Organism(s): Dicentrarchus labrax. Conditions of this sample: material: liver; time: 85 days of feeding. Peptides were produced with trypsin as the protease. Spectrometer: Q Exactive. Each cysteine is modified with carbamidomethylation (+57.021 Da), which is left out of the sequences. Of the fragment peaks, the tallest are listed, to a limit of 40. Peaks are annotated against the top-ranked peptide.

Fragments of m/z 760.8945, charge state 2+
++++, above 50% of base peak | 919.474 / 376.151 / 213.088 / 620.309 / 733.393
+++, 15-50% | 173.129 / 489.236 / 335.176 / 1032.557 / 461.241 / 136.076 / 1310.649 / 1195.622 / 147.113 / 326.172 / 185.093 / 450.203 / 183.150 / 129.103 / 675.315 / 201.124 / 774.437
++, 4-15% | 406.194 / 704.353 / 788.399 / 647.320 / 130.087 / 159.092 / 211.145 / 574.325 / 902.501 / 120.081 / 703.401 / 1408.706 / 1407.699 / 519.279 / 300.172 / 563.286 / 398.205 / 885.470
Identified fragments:
y1 +K	147.113
y3 +GM	335.176
y4 +D	450.203
y5 +L	563.286
y6 +G	620.309
y7 +L	733.393
y8 +W	919.474
y9 +L	1032.557
y10 +Y	1195.622
y11 +D	1310.649
y12 +P	1407.699
y12(2+)	704.353
b2 +IP	211.145
b3 +D	326.172
b4 +Y	489.236
b6 +LW	788.399
y1-H2O	129.103
y1-NH3	130.087
y11-NH3(2+)	647.320
a2	183.150
a4	461.241
int PD-CO	185.093
int PD	213.088
int LW	300.172
int PDY	376.151
int PDYLW	675.315
Imm-Y	136.076
Imm-W	159.092
y12 M+1	1408.706
Possible identities:
  IPDYLWLGLDGMK (prob. 0.99)
PTMs: none
Molecular formula: C72H109N15O19S
Error: -0.0 ppm
Matched intensity: 85%
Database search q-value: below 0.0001
Protein match: Terpene cyclase/mutase family member (lss, A0A8C4I6W1)
Location: 366-378
Taxon: Dicentrarchus labrax
Precursor neutral mass: 1519.774 Da
Residues the ladder does not order: G11-M12